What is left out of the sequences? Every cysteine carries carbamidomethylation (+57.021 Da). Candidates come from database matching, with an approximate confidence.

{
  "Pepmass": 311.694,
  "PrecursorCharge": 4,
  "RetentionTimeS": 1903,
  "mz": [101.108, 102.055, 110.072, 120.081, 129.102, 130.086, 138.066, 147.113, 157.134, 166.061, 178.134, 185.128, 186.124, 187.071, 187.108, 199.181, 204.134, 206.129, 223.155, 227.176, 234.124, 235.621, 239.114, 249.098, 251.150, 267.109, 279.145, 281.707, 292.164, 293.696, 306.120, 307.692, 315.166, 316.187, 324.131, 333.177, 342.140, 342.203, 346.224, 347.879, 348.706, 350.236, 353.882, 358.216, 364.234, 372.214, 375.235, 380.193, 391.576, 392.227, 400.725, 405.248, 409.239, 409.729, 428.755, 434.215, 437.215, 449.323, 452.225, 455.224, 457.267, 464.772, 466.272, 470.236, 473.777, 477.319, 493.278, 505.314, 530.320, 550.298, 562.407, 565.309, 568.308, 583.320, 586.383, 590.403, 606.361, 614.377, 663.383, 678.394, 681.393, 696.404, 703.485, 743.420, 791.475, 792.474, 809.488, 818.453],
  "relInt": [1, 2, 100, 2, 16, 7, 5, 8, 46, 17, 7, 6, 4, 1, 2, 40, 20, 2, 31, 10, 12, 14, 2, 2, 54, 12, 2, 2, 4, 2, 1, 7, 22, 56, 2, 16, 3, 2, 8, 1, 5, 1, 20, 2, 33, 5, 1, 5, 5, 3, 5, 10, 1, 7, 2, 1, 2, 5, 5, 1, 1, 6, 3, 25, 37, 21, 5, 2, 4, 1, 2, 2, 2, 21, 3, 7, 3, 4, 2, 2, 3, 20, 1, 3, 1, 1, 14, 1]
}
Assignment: ALLHLLLHEGK (prob. 0.99)
Mods: none
Molecular formula: C58H98N16O14
Theoretical neutral mass: 1242.7448 Da
Explained intensity: 83%
Measured neutral mass: 1242.747 Da
Matched peaks: Imm-K 101.108, Imm-E 102.055, Imm-H 110.072, y1-H2O 129.102, y1-NH3 130.086, y1 147.113, a2 157.134, b2 185.128, y2-H2O 186.124, internal EG 187.071, y2-NH3 187.108, internal LL-CO 199.181, y2 204.134, internal LH-CO 223.155, internal LL 227.176, y4++ 235.621, internal HE-CO 239.114, internal HE-H2O 249.098, internal LH 251.150, internal HE 267.109, y5++ 292.164, internal HEG-H2O 306.120, y3-H2O 315.166, y8+++ 316.187, internal HEG 324.131, y3 333.177, y6++ 348.706, y9+++ 353.882, internal LLH 364.234, internal LHE 380.193, y10+++ 391.576, y7++ 405.248, internal LHEG 437.215, y4-H2O 452.225, y8-H2O++ 464.772, y4 470.236, y8++ 473.777, internal LLHL 477.319, internal LLHE 493.278, y9++ 530.320, y5-H2O 565.309, y5 583.320, y6-H2O 678.394, y6 696.404, y7-H2O 791.475, y7 809.488

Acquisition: Biological source: Homo sapiens. Recorded for this sample: material: blood plasma. Fragmentation by HCD.